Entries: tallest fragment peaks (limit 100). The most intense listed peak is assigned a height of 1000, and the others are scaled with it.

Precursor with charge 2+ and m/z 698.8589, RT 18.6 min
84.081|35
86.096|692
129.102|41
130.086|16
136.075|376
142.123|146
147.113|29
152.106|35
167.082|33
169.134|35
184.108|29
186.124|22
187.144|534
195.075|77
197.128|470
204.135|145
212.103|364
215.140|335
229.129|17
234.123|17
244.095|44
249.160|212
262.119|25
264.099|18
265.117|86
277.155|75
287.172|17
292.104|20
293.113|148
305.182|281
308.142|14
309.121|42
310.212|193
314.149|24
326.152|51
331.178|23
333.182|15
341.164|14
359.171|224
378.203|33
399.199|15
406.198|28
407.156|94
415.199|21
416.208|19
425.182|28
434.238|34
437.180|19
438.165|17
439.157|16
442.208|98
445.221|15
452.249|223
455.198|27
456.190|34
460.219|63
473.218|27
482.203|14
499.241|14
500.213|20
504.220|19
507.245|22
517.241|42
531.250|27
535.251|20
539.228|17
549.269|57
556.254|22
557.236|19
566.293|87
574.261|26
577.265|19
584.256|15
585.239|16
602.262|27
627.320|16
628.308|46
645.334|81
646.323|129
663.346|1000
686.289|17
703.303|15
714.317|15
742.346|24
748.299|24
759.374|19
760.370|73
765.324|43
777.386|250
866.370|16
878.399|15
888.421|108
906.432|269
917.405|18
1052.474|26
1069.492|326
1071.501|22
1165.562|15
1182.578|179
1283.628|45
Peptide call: ITLYENPNFTGK (0.99)
Modifications: none
Calculated monoisotopic mass: 1395.7034 Da
Explained intensity: 85%
Backbone bonds with an ion: 11 of 11
Source protein: Beta-crystallin B2 (CRYBB2, P02522)
Protein positions: 109-120
Residues the ladder does not order: none
Identified fragments: 147.113 y1, 204.135 y2, 305.182 y3, 452.249 y4, 566.293 y5, 663.346 y6, 777.386 y7, 906.432 y8, 1069.492 y9, 535.251 y9²⁺, 1182.578 y10, 1283.628 y11, 215.140 b2, 129.102 y1-H2O, 130.086 y1-NH3, 186.124 y2-H2O, 287.172 y3-H2O, 434.238 y4-H2O, 549.269 y5-NH3, 645.334 y6-H2O, 646.323 y6-NH3, 759.374 y7-H2O, 760.370 y7-NH3, 888.421 y8-H2O, 1052.474 y9-NH3, 1165.562 y10-NH3, 197.128 b2-H2O, 310.212 b3-H2O, 187.144 a2, 184.108 NP-CO internal, 212.103 NP internal, 234.123 NF-CO internal, 244.095 EN internal, 249.160 LY-CO internal, 262.119 NF internal, 265.117 YE-CO internal, 277.155 LY internal, 293.113 YE internal, 359.171 PNF internal, 378.203 TLY internal, 406.198 LYE internal, 407.156 YEN internal, 460.219 PNFT internal, 473.218 NPNF internal, 507.245 TLYE internal, 517.241 PNFTG internal, 84.081 immonium K-NH3, 86.096 immonium L/I, 136.075 immonium Y

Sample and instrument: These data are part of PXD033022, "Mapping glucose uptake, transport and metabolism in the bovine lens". The sample was sourced from Bos taurus. Protease: trypsin. Measured on TripleTOF 5600.